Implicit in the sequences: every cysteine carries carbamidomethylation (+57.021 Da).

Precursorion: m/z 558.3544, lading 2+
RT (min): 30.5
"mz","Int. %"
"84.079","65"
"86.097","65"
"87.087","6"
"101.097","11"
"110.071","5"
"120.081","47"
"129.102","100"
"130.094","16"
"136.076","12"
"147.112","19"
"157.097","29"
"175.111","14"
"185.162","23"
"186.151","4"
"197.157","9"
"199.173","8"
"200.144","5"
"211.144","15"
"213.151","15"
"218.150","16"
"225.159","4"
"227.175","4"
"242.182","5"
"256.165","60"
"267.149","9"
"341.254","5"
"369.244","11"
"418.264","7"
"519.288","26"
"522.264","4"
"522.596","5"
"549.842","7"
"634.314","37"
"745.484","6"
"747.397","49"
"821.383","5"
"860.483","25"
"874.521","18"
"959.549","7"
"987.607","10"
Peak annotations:
m/z 147.11: y1
m/z 218.15: y2
m/z 418.26: y4
m/z 745.48: y7
m/z 874.52: y8
m/z 987.61: y9
m/z 129.10: y1-H2O
m/z 225.16: b2-NH3
m/z 549.84: parent-NH3^2+
m/z 86.10: Imm-L/I
Candidates: {"KLETLLSIAK": "confident"}
Formula: C51H94N12O15; Theoretical neutral mass: 1114.6962 Da; Bonds covered: 6 of 9; Observed mass: 1114.694 Da; Stretches of unproven order: T4-L6, S7-I8

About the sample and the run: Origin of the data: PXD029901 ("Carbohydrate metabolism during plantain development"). Species of origin: Musa AAB Group. Sample conditions: material: fruit pulp; extract: phenol extraction, ammonium acetate precipitation, tryptic digest. Cleaved with trypsin. The peptides were measured on Q Exactive.